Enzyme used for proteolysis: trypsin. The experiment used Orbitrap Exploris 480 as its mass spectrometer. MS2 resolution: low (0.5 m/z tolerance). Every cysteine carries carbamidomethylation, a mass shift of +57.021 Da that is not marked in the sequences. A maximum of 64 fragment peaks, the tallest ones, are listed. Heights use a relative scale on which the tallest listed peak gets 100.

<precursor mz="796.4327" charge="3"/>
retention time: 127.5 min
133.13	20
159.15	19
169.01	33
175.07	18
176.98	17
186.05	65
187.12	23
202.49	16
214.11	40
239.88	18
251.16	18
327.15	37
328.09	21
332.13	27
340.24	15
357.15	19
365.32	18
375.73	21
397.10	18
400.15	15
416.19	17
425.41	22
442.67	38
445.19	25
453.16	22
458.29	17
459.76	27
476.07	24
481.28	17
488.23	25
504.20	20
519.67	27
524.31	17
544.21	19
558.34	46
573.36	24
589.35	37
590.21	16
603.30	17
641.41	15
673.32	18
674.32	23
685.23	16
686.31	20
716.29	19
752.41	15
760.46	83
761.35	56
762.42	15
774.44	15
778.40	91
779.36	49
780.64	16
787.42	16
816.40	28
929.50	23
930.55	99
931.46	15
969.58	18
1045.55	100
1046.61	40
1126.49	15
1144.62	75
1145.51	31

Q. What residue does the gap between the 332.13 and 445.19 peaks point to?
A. The two peaks differ by 113.06; this matches leucine or isoleucine (L/I), residue mass 113.08.

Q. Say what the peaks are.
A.
186.05 → a2
214.11 → b2
327.15 → b3
332.13 → y3
445.19 → y4
558.34 → y5
589.35 → b5
590.21 → b5 13C
673.32 → y6
760.46 → y7
816.40 → b7
929.50 → b8
930.55 → y9
931.46 → y9 13C
1045.55 → y10
1046.61 → y10 13C
1144.62 → y11 or b11

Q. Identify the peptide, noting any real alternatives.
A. NVLDFINIGASVVDGISDLLGQK, 99%

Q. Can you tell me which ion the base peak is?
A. m/z: 1045.55 | Ion: y10 | Description: the last 10 residues (DGISDLLGQK), charge 1+

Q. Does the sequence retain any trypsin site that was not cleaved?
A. No site was missed.